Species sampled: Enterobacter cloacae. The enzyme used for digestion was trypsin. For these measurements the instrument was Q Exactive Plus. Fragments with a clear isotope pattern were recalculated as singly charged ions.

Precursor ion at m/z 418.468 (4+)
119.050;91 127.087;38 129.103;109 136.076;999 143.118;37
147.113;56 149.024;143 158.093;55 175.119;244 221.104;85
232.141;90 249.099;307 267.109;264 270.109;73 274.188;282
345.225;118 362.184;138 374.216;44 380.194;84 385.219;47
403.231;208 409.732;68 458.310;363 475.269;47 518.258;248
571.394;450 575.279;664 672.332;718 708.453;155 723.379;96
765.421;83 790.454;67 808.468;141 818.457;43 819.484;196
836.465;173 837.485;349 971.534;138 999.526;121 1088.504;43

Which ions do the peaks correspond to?
175.119 = y1 +R, 274.188 = y2 +V, 403.231 = y3 +E, 518.258 = y4 +D, 575.279 = y5 +G, 672.332 = y6 +P, 127.087 = b3+++ +IKH, 765.421 = b7, 836.465 = b8 +A, 999.526 = b9 +Y, 158.093 = y1-NH3, 385.219 = y3-H2O, 374.216 = b7-H2O++, 818.457 = b8-H2O, 409.732 = b8-H2O++, 808.468 = a8, 971.534 = a9, 249.099 = HE-H2O internal, 267.109 = HE internal, 270.109 = PGD internal, 362.184 = HEI-H2O internal, 380.194 = HEI internal, 136.076 = immonium Y

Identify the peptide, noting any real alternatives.
IKHEIGSAYPGDEVR
Estimated confidence: almost certain, 99%
Other contenders: n/a

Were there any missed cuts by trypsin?
n = 1; after K2.